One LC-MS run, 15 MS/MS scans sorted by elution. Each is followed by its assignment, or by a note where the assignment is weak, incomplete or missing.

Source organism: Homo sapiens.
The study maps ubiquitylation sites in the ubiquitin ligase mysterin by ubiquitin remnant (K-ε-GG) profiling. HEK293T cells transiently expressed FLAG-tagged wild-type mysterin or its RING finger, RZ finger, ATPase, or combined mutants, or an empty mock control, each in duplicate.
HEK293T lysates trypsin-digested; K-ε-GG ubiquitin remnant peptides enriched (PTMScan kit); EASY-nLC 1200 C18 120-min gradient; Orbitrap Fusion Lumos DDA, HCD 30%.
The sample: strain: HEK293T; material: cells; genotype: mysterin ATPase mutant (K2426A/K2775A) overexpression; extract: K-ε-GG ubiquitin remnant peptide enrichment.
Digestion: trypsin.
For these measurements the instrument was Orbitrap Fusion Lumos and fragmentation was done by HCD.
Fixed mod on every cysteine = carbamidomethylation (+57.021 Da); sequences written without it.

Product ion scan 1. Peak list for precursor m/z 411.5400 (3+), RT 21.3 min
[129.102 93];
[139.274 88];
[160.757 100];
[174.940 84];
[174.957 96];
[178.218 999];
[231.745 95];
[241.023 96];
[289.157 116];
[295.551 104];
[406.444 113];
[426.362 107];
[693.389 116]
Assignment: KSPEEMK[+114.0429]NR (confidence 0.50); alternatively K[+114.0429]SPEEMKNR (confidence 0.10)
Same sequence; the site is what is uncertain.
What each peak is for the leading candidate: [(289.157, "y2 +NR")]

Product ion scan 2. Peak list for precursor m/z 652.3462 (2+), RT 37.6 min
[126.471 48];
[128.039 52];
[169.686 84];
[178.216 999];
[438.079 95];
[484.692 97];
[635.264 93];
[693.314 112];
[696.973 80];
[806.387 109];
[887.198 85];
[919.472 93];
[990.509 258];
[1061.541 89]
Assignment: K[+114.0429]AAIISAEGDSK (confidence 0.90)
Chemical formula: C54H94N16O21
Matched intensity: 24%
Organism: Homo sapiens
Order not shown by the fragments: I5-K12
What each peak is: [(806.387, "y8"), (919.472, "y9 +I"), (990.509, "y10 +A"), (1061.541, "y11 +A")]

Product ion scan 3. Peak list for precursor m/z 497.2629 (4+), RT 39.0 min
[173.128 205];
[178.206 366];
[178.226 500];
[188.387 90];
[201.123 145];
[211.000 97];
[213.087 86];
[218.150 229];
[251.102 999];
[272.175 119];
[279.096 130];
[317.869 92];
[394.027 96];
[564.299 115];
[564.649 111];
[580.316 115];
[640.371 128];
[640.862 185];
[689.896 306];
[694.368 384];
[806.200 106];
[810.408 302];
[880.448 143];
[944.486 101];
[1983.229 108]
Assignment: DYETVVK[+114.0429]VKPHDKDAK (confidence 0.65); alternatively DYETVVKVK[+114.0429]PHDKDAK (confidence 0.25)
Same sequence; the site is what is uncertain.
Organism: Homo sapiens
What each peak is for the leading candidate: [(218.150, "y2 +AK"), (810.408, "y7"), (640.371, "y10++ +K[+114.0429]VK"), (689.896, "y11++ +V"), (279.096, "b2 +DY"), (201.123, "y2-NH3"), (251.102, "a2")]

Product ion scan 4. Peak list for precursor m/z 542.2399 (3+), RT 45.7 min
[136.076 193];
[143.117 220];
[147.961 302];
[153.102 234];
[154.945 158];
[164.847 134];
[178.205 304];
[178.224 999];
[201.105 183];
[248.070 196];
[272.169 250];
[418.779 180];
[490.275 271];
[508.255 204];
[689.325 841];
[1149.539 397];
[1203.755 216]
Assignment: SCPMCQK[+114.0429]EFAPR (confidence 0.90)
Chemical formula: C66H105N21O21S3
Matched intensity: 37%
Organism: Homo sapiens
Order not shown by the fragments: S1-C2, P3-M4, C5-E8, F9-A10, P11-R12
What each peak is: [(272.169, "y2 +PR"), (490.275, "y4 +FA"), (1149.539, "y8"), (689.325, "y10++ +PM"), (248.070, "b2 +SC")]

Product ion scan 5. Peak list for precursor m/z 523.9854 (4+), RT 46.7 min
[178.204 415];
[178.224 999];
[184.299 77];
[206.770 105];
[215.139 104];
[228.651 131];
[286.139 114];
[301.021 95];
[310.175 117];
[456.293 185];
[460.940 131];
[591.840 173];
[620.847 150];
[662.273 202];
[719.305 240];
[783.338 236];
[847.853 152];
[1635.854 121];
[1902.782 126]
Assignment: GDLLEGANAYHCEK[+114.0429]CNK (confidence 0.80); alternatively GDLLEGANAYHCEKCNK[+114.0429] (confidence 0.10)
Same sequence; the site is what is uncertain.
Organism: Homo sapiens
What each peak is for the leading candidate: [(662.273, "y9++"), (719.305, "y10++ +N"), (783.338, "y12++ +GA"), (847.853, "y13++ +E"), (286.139, "b3 +GDL")]

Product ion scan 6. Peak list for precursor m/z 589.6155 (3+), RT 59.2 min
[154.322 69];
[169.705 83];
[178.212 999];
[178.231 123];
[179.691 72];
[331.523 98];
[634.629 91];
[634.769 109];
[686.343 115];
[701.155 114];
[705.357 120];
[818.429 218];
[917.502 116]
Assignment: LCEGFNEVLK[+114.0429]QCR (confidence 0.90)
Chemical formula: C73H119N23O24S2
Matched intensity: 20%
Organism: Homo sapiens
Order not shown by the fragments: L1-E7, K10-R13
What each peak is: [(705.357, "y4"), (818.429, "y5 +L"), (917.502, "y6 +V")]

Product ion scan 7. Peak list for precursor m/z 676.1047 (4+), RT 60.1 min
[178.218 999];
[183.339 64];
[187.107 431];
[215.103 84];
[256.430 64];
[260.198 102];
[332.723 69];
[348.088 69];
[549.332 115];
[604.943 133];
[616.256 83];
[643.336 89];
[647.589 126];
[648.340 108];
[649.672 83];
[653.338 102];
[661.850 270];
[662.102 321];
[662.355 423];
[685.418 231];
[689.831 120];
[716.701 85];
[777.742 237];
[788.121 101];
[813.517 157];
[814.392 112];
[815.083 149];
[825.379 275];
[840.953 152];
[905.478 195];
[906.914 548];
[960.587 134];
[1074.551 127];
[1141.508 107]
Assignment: K[+114.0429]QALAEHEDELPEHFKPSQLIK (confidence 0.90)
Chemical formula: C120H189N33O38
Matched intensity: 24%
Organism: Homo sapiens
Order not shown by the fragments: K1-Q2, A3-E6, D9-L11, P12-E13, P17-L20, I21-K22
What each peak is: [(260.198, "y2 +IK"), (685.418, "y6"), (813.517, "y7 +K"), (960.587, "y8 +F"), (549.332, "y9++ +H"), (840.953, "y14++"), (905.478, "y15++ +E"), (649.672, "y16+++ +H"), (777.742, "y20+++"), (689.831, "b11++")]

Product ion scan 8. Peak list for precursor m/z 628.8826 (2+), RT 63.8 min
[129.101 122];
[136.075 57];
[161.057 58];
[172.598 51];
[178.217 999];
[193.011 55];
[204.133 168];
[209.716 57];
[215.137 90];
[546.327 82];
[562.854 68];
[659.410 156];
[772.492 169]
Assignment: ELK[+114.0429]LLQTIGK (confidence 0.90)
Chemical formula: C56H101N15O17
Matched intensity: 37%
Organism: Homo sapiens
Order not shown by the fragments: E1-K3, Q6-I8, G9-K10
What each peak is: [(204.133, "y2 +GK"), (546.327, "y5 +QTI"), (659.410, "y6 +L"), (772.492, "y7 +L"), (129.101, "y1-H2O"), (215.137, "a2")]

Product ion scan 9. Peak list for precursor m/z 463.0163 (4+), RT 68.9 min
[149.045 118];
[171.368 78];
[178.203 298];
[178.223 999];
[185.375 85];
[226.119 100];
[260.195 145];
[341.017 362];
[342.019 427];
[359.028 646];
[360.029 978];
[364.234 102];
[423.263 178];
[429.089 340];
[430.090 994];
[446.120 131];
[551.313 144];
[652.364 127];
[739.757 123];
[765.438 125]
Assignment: DK[+114.0429]DKELLKLTQYLK (confidence 0.35); alternatively DKDKELLK[+114.0429]LTQYLK (confidence 0.35); alternatively DKDK[+114.0429]ELLKLTQYLK (confidence 0.20)
Same sequence; the site is what is uncertain.
Organism: Homo sapiens
What each peak is for the leading candidate: [(260.195, "y2 +LK"), (423.263, "y3 +Y"), (551.313, "y4 +Q"), (652.364, "y5 +T"), (765.438, "y6 +L")]

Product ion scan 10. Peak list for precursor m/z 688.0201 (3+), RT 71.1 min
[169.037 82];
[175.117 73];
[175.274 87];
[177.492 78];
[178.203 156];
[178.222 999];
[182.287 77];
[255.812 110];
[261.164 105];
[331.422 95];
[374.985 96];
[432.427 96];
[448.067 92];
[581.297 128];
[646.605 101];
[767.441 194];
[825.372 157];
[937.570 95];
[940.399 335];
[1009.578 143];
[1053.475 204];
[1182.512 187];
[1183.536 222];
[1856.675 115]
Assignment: K[+114.0429]VPGVTAIELDEDTGTFR (confidence 0.90)
Chemical formula: C89H144N24O32
Matched intensity: 35%
Organism: Homo sapiens
Order not shown by the fragments: K1-A7, E12-D13, T14-F17
What each peak is: [(175.117, "y1 +R"), (581.297, "y5"), (825.372, "y7 +ED"), (940.399, "y8 +D"), (1053.475, "y9 +L"), (1182.512, "y10 +E"), (767.441, "b7"), (1009.578, "b9 +IE")]

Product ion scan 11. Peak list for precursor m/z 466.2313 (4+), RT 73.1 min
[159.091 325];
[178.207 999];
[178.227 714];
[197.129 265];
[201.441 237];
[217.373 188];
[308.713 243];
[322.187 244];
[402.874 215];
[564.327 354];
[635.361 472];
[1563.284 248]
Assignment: QLLDHMDSWTAK[+114.0429]FR (confidence 0.60)
What each peak is: [(322.187, "y2 +FR"), (564.327, "y3 +K[+114.0429]"), (635.361, "y4 +A"), (159.091, "immonium W")]

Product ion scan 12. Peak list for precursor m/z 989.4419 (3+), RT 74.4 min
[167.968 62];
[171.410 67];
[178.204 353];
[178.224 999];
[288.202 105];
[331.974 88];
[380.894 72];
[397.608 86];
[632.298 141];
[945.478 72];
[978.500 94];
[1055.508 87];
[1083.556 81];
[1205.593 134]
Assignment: SWK[+114.0429]EPCQVQSCQEEMISLGDGDIR (confidence 0.60)
What each peak is: [(288.202, "y2 +IR"), (632.298, "y6"), (1205.593, "y11")]

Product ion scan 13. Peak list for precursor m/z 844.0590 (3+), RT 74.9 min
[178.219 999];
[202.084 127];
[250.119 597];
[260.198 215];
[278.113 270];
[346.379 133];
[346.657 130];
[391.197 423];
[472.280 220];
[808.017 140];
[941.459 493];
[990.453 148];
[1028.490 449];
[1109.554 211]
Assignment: NYIYEDAYDK[+114.0429]LSPENEPDLK (confidence 0.90)
Chemical formula: C112H164N26O41
Matched intensity: 59%
Organism: Homo sapiens
Order not shown by the fragments: N1-Y2, Y4-L11, P13-E16, P17-D18, L19-K20
What each peak is: [(260.198, "y2 +LK"), (472.280, "y4 +PD"), (941.459, "y8"), (1028.490, "y9 +S"), (278.113, "b2 +NY"), (391.197, "b3 +I"), (250.119, "a2")]

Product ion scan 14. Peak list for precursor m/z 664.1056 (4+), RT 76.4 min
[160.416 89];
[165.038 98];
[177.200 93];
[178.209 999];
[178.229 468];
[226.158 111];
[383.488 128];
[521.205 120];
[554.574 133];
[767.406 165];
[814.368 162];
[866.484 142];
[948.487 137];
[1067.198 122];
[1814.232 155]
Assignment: KPPKPQLMANYYNK[+114.0429]VSTVFWK (confidence 0.35); alternatively KPPK[+114.0429]PQLMANYYNKVSTVFWK (confidence 0.15); alternatively K[+114.0429]PPKPQLMANYYNKVSTVFWK (confidence 0.10)
Same sequence; the site is what is uncertain.
What each peak is for the leading candidate: [(767.406, "y6"), (866.484, "y7 +V"), (226.158, "b2 +KP")]

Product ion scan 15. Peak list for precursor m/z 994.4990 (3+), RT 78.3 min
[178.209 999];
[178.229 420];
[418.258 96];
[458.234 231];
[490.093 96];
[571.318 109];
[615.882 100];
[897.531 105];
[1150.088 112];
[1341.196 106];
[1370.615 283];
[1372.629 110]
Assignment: DGATLILSK[+114.0429]VGVSQQPEDSQQDLPGER (confidence 0.60)
What each peak is: [(458.234, "y4"), (1370.615, "y12"), (571.318, "b6")]